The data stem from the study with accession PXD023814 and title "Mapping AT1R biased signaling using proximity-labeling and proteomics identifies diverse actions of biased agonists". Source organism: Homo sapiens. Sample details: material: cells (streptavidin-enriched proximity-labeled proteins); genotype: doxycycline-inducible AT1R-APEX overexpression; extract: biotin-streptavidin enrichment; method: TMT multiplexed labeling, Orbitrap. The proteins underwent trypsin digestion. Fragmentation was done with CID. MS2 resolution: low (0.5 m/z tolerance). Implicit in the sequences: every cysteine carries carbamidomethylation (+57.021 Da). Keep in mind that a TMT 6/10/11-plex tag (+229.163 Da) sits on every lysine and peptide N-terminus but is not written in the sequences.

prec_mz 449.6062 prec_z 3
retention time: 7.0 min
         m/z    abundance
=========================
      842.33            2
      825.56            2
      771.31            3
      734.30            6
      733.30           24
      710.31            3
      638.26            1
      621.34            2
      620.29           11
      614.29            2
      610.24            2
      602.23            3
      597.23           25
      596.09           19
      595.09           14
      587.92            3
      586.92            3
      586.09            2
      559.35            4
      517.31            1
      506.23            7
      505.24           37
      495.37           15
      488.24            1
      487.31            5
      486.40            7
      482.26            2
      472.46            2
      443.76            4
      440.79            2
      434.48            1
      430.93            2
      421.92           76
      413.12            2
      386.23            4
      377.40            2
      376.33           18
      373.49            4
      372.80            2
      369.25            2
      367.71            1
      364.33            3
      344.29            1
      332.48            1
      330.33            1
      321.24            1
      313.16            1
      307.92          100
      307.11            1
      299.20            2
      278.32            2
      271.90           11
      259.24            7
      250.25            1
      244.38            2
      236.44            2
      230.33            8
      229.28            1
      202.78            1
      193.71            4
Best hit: RLDIDEK
Reliability: confident, 99%
Elemental formula: C53[13C]8H105N13[15N]2O18 | Calculated mass: 1345.7971 Da | Precursor error: -0.3 ppm | Intensity explained: 69% | Cleavages seen: 5 of 6 | Organism: Homo sapiens | Neutral mass: 1345.797 Da
Assignments:
| m/z | ion |
|---|---|
| 376.33 | y1 |
| 505.24 | y2 |
| 620.29 | y3 |
| 733.30 | y4 |
| 386.23 | b1 |
| 193.71 | b1(2+) |
| 307.92 | b3(2+) |
| 364.33 | b4(2+) |
| 842.33 | b5 |
| 421.92 | b5(2+) |
| 486.40 | b6(2+) |
| 602.23 | y3-H2O |
| 482.26 | b2-NH3 |
| 597.23 | b3-NH3 |
| 377.40 | y1 isotope |
| 506.23 | y2 isotope |
| 621.34 | y3 isotope |
| 734.30 | y4 isotope |